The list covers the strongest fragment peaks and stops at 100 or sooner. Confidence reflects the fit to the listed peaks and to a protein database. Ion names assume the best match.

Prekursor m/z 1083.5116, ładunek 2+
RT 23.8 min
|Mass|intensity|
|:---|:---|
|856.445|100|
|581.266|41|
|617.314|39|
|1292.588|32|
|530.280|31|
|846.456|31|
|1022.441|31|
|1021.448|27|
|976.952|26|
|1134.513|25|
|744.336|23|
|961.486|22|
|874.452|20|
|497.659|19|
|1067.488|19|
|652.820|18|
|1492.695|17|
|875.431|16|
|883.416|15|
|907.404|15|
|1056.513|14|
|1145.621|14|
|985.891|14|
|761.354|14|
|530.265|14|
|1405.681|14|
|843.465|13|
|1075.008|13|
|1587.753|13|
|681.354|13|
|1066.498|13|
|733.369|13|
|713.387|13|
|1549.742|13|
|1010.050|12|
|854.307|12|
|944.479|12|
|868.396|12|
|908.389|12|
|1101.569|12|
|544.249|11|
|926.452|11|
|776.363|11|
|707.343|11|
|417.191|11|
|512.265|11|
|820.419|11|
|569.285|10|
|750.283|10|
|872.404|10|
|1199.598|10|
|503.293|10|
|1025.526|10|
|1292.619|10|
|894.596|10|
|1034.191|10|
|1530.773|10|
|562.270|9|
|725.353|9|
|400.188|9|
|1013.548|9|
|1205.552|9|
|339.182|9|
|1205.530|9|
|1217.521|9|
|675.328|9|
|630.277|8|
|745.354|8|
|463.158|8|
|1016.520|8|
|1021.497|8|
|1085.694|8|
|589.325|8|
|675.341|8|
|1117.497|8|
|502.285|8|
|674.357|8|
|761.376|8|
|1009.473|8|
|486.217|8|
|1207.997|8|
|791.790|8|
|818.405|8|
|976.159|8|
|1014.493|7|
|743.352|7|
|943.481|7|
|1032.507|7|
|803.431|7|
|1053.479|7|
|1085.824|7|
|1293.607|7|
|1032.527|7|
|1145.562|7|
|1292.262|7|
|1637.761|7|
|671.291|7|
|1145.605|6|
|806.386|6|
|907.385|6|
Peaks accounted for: y4 = 581.266 | y5 +Y = 744.336 | y6 +Y = 907.385 | y7 +N = 1021.448 | y8 +L = 1134.513 | y9 +A = 1205.552 | y10 +S = 1292.588 | y11 +I = 1405.681 | y12 +S = 1492.695 | y13 +G = 1549.742 | y15++ +LS = 875.431 | b4 = 417.191 | b5 +L = 530.280 | b6 +S = 617.314 | b8 +GS = 761.376 | b9 +I = 874.452 | b10 +S = 961.486 | b11 +A = 1032.527 | b12 +L = 1145.605 | y8-NH3 = 1117.497 | b5-H2O = 512.265 | b8-H2O = 743.352 | b9-H2O = 856.445 | b10-H2O = 943.481 | b11-H2O = 1014.493 | a5 = 502.285 | a8 = 733.369 | a9 = 846.456 | p-NH3++ = 1075.008
Sequence: TISDLSGSISALNYYNEYR
Match confidence: highly likely, 90%
Elemental formula: C95H144N24O34; Explained intensity: 43%; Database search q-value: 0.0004; Species: Pichia kluyveri; Neutral mass: 2165.009 Da; Residues the ladder does not order: T1-D4, N16-R19

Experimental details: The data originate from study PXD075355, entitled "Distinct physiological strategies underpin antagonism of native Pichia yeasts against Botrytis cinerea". Species listed for the study: Pichia kudriavzevii and Pichia kluyveri. Conditions of this sample: material: cells from culture; treatment: mono-culture. enzyme=trypsin. The peptides were measured on timsTOF Pro.